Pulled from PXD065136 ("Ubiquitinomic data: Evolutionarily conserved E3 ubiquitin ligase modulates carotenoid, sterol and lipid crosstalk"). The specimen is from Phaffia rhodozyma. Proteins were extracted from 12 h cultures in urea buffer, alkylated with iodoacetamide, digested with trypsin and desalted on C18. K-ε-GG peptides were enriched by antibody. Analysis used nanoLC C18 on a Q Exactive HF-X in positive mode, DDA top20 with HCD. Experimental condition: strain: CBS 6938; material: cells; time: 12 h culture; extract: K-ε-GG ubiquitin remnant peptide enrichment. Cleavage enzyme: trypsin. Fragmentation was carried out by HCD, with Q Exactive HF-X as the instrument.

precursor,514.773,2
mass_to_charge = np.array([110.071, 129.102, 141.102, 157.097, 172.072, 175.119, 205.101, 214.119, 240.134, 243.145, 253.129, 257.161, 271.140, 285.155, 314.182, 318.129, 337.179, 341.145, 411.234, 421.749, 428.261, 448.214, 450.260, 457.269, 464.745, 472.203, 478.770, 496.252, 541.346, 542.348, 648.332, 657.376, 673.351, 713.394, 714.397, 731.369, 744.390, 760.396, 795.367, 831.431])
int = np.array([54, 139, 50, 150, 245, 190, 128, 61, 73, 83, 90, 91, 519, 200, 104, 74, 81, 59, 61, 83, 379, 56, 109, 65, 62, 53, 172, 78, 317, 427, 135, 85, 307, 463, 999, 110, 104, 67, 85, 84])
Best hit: GNLAPDGAVSK
Assignment confidence: 90%
Formula: C43H73N13O16; Share of listed intensity explained: 17%; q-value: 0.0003; Source protein: dihydroxy-acid dehydratase (A0A0F7SPN2); Stretches of unproven order: G1-N2, P5-K11
Peaks accounted for: 129.102 (y1-H2O), 172.072 (b2), 257.161 (a3), 285.155 (b3), 337.179 (y7^2), 673.351 (y7), 744.390 (y8)